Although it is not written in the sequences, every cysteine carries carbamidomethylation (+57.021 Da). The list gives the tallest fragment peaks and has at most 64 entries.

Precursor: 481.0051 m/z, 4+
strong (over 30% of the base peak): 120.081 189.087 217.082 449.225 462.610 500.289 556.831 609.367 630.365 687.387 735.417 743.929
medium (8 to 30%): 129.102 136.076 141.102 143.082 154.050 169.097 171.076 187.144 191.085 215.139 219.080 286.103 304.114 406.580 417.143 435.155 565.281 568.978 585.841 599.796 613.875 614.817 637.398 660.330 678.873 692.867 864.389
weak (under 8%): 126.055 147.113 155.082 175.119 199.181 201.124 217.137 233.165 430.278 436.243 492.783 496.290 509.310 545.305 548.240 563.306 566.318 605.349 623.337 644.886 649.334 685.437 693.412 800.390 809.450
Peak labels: 147.11: y1, 215.14: y5³⁺, 500.29: y8²⁺, 556.83: y9²⁺, 630.37: y10²⁺, 687.39: y11²⁺, 743.93: y12²⁺, 496.29: y12³⁺, 809.45: y13²⁺, 568.98: y14³⁺, 217.08: b2, 304.11: b3, 435.16: b4, 548.24: b5, 129.10: y1-H2O, 678.87: y11-NH3²⁺, 735.42: y12-NH3²⁺, 286.10: b3-H2O, 417.14: b4-H2O, 189.09: a2, 191.09: SM-CO internal, 219.08: SM internal, 120.08: Imm-F
Peptide call: SESMINFLVQERRPSK (99%)
Molecular formula: C82H137N25O26S
Precursor mass error: +1.3 ppm
Matched intensity: 60%
Residues whose order the peaks leave open: S1-E2, V9-E11, R12-S15

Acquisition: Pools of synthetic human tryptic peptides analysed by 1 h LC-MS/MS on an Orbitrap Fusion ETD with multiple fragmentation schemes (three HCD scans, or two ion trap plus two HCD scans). Recorded for this sample: run type: standard. The spectra were recorded with HCD fragmentation. Source: synthetic peptides.